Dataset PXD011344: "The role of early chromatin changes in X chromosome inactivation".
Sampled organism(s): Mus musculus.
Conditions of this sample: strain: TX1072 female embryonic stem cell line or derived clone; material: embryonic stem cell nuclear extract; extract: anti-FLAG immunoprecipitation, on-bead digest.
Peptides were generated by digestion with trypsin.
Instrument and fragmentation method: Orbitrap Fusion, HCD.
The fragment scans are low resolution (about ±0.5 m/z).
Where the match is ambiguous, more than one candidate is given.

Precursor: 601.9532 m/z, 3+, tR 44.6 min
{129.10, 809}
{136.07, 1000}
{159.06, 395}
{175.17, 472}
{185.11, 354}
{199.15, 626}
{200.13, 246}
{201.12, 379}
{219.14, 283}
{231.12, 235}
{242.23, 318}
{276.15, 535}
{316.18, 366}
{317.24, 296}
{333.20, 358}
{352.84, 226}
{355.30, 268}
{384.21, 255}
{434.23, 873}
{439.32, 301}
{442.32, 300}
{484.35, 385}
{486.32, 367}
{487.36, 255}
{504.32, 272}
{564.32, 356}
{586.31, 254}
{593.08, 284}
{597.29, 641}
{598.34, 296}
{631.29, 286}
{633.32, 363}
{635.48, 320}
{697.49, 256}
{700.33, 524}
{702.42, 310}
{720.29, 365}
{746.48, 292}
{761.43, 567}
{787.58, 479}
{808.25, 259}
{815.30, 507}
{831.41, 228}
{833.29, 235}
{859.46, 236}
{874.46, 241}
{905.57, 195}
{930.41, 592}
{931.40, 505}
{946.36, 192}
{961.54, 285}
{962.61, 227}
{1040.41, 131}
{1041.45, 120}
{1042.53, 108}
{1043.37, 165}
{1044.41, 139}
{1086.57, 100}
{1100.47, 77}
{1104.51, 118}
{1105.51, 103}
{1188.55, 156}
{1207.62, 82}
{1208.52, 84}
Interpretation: KLLMM(ox)AGIDDCYTSAR 80% / KLLM(ox)MAGIDDCYTSAR 15%
Same sequence; the site is what is uncertain.
Measured neutral mass: 1802.838 Da
What each peak is under the best match: 136.07 [immonium Y]; 175.17 [y1]; 242.23 [b2]; 333.20 [y3]; 352.84 [b6^2]; 355.30 [b3]; 434.23 [y4]; 486.32 [b4]; 586.31 [y11^2]; 597.29 [y5]; 598.34 [y5 M+1]; 633.32 [b5]; 700.33 [y6]; 761.43 [b7]; 815.30 [y7 or b15^2]; 874.46 [b8]; 930.41 [y8]; 1043.37 [y9]; 1044.41 [y9 M+1]; 1086.57 [b10-H2O]; 1100.47 [y10]; 1104.51 [b10]; 1105.51 [b10 M+1]; 1207.62 [b11]